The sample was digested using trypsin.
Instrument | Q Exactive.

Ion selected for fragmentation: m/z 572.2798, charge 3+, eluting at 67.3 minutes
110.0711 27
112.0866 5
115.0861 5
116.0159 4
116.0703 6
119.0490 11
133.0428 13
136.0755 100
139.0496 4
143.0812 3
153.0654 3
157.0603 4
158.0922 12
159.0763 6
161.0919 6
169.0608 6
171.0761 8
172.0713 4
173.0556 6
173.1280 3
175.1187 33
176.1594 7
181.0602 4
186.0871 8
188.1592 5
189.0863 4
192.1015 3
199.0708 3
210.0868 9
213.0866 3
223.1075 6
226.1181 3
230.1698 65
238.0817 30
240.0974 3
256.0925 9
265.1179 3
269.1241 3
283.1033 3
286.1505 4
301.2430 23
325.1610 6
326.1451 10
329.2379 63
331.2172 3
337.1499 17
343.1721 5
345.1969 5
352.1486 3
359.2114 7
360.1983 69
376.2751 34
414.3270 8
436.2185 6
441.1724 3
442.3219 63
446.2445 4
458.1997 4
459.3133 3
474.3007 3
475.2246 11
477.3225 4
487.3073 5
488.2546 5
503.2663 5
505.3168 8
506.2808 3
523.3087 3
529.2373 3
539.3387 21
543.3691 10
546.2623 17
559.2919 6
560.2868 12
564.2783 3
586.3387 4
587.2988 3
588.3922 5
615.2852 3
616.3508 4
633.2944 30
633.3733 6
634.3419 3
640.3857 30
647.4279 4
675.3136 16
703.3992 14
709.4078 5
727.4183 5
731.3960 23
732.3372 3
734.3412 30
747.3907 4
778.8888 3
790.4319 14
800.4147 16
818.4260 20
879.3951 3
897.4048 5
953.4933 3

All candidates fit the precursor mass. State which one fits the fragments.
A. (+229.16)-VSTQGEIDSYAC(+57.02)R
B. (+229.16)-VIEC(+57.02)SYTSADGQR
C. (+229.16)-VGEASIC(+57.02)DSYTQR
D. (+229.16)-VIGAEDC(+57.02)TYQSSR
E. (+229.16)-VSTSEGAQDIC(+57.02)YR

Final answer: B, (+229.16)-VIEC(+57.02)SYTSADGQR. In terms of matched b and y ions, the counts are 2 for A, 11 for B, 3 for C, 3 for D and 2 for E.

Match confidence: almost certain, 99%
Ions assigned: 175.1187 [y1 +R] | 360.1983 [y3 +GQ] | 475.2246 [y4 +D] | 546.2623 [y5 +A] | 633.2944 [y6 +S] | 734.3412 [y7 +T] | 897.4048 [y8 +Y] | 329.2379 [b1 +(+229.16)-V] | 442.3219 [b2 +I] | 731.3960 [b4 +EC(+57.02)] | 818.4260 [b5 +S] | 158.0922 [y1-NH3] | 286.1505 [y2-NH3] | 343.1721 [y3-NH3] | 458.1997 [y4-NH3] | 529.2373 [y5-NH3] | 265.1179 [y5-NH3^2+] | 615.2852 [y6-H2O] | 879.3951 [y8-H2O] | 800.4147 [b5-H2O] | 301.2430 [a1] | 414.3270 [a2] | 543.3691 [a3] | 703.3992 [a4] | 790.4319 [a5] | 159.0763 [int SA] | 161.0919 [int TS-CO] | 171.0761 [int TS-H2O] | 173.0556 [int DG] | 186.0871 [int GQ] | 189.0863 [int TS] | 352.1486 [int SYT] | 112.0866 [R-NH3 immonium] | 133.0428 [C(cam) immonium] | 136.0755 [Y immonium] | 230.1698 [tag ion]